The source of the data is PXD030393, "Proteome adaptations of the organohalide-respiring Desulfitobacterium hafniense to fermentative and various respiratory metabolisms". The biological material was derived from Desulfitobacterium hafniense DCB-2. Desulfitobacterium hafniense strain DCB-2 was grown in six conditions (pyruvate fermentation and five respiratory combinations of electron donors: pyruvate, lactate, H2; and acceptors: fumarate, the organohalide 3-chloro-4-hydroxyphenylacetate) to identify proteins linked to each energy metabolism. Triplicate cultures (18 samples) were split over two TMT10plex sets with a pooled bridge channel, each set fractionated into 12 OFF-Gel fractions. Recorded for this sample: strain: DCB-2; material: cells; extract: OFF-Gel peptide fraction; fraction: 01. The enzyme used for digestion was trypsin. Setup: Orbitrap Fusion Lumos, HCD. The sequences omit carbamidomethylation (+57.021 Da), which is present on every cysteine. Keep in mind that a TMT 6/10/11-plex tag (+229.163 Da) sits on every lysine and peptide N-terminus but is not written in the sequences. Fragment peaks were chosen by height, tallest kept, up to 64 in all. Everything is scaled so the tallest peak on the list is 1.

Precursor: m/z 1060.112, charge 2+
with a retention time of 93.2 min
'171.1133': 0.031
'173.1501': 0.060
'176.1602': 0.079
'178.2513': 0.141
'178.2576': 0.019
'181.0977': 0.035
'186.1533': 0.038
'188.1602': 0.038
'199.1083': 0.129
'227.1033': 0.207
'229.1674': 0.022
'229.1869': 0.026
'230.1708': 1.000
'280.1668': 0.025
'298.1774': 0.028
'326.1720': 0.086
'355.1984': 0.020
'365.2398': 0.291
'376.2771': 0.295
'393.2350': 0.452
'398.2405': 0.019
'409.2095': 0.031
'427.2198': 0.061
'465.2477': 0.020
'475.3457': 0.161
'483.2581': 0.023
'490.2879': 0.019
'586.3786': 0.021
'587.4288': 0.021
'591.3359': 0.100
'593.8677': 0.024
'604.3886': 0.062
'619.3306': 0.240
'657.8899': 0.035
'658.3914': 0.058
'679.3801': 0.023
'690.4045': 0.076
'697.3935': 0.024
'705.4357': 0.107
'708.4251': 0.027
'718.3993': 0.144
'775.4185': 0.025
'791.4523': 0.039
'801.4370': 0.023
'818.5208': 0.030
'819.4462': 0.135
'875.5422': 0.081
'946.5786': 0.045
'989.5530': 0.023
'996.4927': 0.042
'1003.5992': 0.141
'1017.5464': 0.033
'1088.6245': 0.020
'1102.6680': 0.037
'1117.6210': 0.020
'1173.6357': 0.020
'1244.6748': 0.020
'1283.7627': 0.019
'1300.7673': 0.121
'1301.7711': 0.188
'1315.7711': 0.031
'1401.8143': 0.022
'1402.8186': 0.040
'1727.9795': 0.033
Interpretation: YPEVTPTVGAGITEVK, very high, 99%
Modified residues: only the fixed ones
Formula: C91[13C]8H161N19[15N]2O29
Matched intensity: 83%
Cleavages seen: 14 of 15
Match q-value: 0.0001
Species: Desulfitobacterium hafniense
Residues whose order the peaks leave open: P6-T7
Fragment annotation: {"y1": 376.2771, "y2": 475.3457, "y3": 604.3886, "y4": 705.4357, "y5": 818.5208, "y6": 875.5422, "y7": 946.5786, "y8": 1003.5992, "y9": 1102.6680, "y11": 1300.7673, "y12": 1401.8143, "b1": 393.2350, "b2": 490.2879, "b3": 619.3306, "b4": 718.3993, "b5": 819.4462, "b7": 1017.5464, "b9": 1173.6357, "b10": 1244.6748, "y3-H2O": 586.3786, "b5-H2O": 801.4370, "a1": 365.2398, "a3": 591.3359, "a4": 690.4045, "a5": 791.4523, "a7": 989.5530, "GI internal": 171.1133, "TP-H2O internal": 181.0977, "TP internal": 199.1083, "PE internal": 227.1033, "VTP-H2O internal": 280.1668, "VTP internal": 298.1774, "PEV internal": 326.1720, "PTVG internal": 355.1984, "PEVT internal": 427.2198, "PTVGAG internal": 483.2581, "intact tag": 230.1708, "y11 M+1": 1301.7711}